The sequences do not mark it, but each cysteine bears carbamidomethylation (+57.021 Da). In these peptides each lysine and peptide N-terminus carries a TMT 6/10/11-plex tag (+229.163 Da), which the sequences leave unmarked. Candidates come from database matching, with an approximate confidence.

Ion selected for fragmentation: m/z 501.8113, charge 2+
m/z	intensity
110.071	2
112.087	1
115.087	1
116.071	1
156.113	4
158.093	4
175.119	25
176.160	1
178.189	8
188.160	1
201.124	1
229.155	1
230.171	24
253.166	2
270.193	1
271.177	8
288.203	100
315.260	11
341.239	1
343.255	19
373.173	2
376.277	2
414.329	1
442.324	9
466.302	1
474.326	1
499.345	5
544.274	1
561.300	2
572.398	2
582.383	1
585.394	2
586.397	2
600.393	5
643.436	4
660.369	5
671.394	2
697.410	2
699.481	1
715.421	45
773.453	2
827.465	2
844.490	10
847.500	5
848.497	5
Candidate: IVGTDIR (prob. 99%)
PTMs: only the fixed ones | Molecular formula: C41[13C]4H80N11[15N]O13 | Precursor mass error: +0.8 ppm | Share of listed intensity explained: 81% | Bonds covered: 6 of 6 | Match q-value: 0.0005 | Protein match: E3 ubiquitin-protein ligase RNF123 (RNF123, Q5XPI4) | Protein positions: 913-919 | Organism: Homo sapiens | Neutral mass: 1001.608 Da | Stretches of unproven order: none
Fragment matches: R-NH3 immonium at 112.087; y1-NH3 at 158.093; y1 at 175.119; intact tag at 230.171; y2-H2O at 270.193; y2-NH3 at 271.177; y2 at 288.203; a1 at 315.260; b1 at 343.255; internal VGTD at 373.173; a2 at 414.329; b2 at 442.324; b3 at 499.345; y5-NH3 at 544.274; y5 at 561.300; a4 at 572.398; b4-H2O at 582.383; b4 at 600.393; y6 at 660.369; b5-H2O at 697.410; b5 at 715.421

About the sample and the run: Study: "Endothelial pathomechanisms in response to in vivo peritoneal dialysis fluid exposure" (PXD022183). Species: Homo sapiens. Enzyme used for proteolysis: trypsin. Note that the data were acquired on Q Exactive with HCD fragmentation.